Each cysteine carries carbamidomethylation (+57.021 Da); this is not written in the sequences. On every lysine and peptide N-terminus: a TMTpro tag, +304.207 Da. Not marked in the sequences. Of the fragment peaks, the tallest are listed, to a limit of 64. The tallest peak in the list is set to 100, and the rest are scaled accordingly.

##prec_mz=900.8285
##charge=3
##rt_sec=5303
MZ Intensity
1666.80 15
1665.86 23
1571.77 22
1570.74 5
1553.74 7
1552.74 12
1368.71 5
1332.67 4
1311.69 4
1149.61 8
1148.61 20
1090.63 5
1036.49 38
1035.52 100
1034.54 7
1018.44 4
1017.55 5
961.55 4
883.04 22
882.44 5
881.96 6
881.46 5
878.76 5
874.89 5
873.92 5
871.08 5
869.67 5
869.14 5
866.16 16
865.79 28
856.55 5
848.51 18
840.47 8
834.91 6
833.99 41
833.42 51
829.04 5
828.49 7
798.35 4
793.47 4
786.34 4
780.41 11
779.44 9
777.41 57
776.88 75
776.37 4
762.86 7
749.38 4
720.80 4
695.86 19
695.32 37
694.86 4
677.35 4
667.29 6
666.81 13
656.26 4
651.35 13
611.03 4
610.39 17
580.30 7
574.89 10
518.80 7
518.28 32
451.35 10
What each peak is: 451.35 (y1+ +K); 580.30 (y2+ +E); 651.35 (y3+ +A); 780.41 (y4+ +E); 881.46 (y5+ +T); 1035.52 (y7+ +PG); 518.28 (y7++); 1148.61 (y8+ +L); 574.89 (y8++); 1311.69 (y9+ +Y); 1368.71 (y10+ +G); 749.38 (b4+); 848.51 (b5+ +V); 1090.63 (b8+ +GGQ); 610.39 (b9++ +E); 1332.67 (b10+ +L); 666.81 (b10++); 695.32 (b11++ +G); 1552.74 (b12+ +Y); 776.88 (b12++); 1665.86 (b13+ +L); 833.42 (b13++); 881.96 (b14++ +P); 1017.55 (y7-H2O+); 1018.44 (y7-H2O+ isotope); 1036.49 (y7+ isotope); 1149.61 (y8+ isotope); 1553.74 (b12+ isotope); 1666.80 (b13+ isotope)
Best match: PLYAVGGQELGYLPGTEAEK 0.99
Calculated monoisotopic mass: 2699.4667 Da
Share of listed intensity explained: 62%
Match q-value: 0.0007
Order not shown by the fragments: P1-A4, G6-Q8

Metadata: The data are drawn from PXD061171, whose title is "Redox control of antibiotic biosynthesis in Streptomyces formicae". Species of origin: Streptomyces formicae. Experimental condition: material: whole-cell biomass; medium: SFM agar; time: 5 days growth. The protease here was trypsin. Fragment spectra were generated by CID and measured on Orbitrap Eclipse. Fragment tolerance: 0.5 m/z.